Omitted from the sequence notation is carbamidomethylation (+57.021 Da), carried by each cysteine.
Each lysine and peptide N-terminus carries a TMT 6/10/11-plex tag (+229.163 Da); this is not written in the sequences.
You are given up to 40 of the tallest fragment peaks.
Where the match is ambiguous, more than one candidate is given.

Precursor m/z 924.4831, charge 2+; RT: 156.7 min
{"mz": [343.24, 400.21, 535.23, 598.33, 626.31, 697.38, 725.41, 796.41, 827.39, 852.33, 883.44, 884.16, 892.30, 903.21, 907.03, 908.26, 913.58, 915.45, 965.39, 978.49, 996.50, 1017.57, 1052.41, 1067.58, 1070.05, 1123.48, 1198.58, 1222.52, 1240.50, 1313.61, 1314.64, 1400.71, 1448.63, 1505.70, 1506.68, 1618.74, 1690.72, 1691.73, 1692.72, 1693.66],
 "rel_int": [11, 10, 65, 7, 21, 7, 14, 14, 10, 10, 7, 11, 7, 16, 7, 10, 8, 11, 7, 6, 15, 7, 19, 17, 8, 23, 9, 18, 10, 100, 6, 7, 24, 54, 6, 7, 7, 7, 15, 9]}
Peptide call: LGPEVASLAMDSLCR (99%)
PTMs: only the fixed ones
Bond coverage: 11 of 14
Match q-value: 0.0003
Protein match: Protoporphyrinogen oxidase (PPOX, P50336)
Protein's organism: Homo sapiens
Precursor neutral mass: 1846.952 Da
Peak identities:
y4+: 535.23
y7+: 852.33
y8+: 965.39
y9+: 1052.41
y10+: 1123.48
y11+: 1222.52
y13+: 1448.63
y14+: 1505.70
b1+: 343.24
b2+: 400.21
b4+: 626.31
b5+: 725.41
b6+: 796.41
b7+: 883.44
b8+: 996.50
b9+: 1067.58
b10+: 1198.58
b11+: 1313.61
b12+: 1400.71
b8-H2O+: 978.49
a4+: 598.33
a5+: 697.38
precursor-H2O++: 915.45
b11+ 13C: 1314.64
y14+ 13C: 1506.68

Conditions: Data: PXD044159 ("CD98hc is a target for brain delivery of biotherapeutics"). Organism: Homo sapiens. Brain capillaries lysed in DDM buffer, sonicated, reduced/alkylated, TCA-precipitated, LysC/trypsin digested, TMT 10-plex labelled, pooled, high-pH reversed-phase fractionated into 8 fractions; LC-MS2/MS3 on Orbitrap Fusion. Digestion protease: trypsin. Fragmentation was carried out by CID, with Orbitrap Fusion as the instrument. MS2 resolution: low (0.5 m/z tolerance).